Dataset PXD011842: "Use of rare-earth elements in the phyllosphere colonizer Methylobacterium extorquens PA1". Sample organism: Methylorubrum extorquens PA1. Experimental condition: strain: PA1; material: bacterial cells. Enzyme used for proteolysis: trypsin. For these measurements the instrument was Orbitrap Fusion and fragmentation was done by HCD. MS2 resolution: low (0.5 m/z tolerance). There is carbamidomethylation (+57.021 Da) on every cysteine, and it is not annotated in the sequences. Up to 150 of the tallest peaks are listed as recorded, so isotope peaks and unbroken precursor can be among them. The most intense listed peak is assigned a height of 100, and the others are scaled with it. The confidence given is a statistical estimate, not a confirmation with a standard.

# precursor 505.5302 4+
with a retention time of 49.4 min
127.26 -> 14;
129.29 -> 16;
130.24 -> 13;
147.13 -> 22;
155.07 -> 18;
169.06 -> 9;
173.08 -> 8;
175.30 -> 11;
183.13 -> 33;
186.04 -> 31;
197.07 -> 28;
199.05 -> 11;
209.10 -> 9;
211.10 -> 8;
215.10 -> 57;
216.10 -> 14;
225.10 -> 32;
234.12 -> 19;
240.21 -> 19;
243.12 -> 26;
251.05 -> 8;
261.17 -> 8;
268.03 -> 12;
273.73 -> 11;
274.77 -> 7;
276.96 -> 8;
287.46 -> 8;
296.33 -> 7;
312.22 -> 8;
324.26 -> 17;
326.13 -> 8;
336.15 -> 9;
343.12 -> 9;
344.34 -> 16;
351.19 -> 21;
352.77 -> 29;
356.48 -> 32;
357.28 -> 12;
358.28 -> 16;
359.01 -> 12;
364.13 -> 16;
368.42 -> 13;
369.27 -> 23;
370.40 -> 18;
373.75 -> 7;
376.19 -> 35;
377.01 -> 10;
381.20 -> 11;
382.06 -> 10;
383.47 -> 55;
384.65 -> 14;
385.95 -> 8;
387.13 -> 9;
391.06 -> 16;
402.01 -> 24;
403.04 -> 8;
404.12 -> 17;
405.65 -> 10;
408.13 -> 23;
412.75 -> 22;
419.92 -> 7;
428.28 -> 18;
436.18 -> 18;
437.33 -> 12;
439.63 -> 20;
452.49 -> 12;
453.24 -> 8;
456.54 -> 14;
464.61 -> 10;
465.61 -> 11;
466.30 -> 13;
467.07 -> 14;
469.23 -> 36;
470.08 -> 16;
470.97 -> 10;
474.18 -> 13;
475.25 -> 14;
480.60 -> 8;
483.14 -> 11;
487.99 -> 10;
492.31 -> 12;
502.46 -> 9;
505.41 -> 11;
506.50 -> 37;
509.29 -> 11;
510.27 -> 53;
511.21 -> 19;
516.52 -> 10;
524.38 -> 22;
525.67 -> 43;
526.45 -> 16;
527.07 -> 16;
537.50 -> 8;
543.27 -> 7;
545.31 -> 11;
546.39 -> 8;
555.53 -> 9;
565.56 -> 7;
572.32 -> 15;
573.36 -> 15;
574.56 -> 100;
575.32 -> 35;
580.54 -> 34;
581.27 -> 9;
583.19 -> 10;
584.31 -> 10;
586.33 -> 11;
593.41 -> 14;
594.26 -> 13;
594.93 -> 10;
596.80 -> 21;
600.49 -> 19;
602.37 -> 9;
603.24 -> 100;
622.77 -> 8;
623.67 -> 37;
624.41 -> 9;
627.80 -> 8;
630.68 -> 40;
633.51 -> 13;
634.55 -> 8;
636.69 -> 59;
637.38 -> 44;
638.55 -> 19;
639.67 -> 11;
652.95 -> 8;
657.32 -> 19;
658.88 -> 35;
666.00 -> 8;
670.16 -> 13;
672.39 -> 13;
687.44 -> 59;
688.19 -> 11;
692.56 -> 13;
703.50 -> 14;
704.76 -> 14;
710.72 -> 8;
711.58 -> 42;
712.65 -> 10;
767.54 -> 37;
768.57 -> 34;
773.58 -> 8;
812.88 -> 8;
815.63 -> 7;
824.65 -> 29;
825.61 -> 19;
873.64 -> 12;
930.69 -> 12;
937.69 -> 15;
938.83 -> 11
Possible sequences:
* NVRDSDQGPILLHVVTQK | 99%
Modified residues: none; Molecular formula: C87H147N27O28; Monoisotopic mass: 2018.0909 Da; Mass error: +0.4 ppm; Share of listed intensity explained: 19%; Bonds covered: 8 of 17; Protein: 1-deoxy-D-xylulose-5-phosphate synthase (dxs, A0A2N9ATQ0); Residues: 282-299; Protein's organism: Methylorubrum extorquens; Neutral mass: 2018.092 Da; Stretches of unproven order: N1-R3, D4-S5, P9-I10, H13-K18
Fragment assignments:
711.58	y6
356.48	y6++
824.65	y7
937.69	y8
383.47	y10+++
603.24	y11++
186.04	b3++
572.32	b5
687.44	b6
815.63	b7
565.56	y10-H2O++
574.56	y5 or y10++
712.65	y6 13C
938.83	y8 13C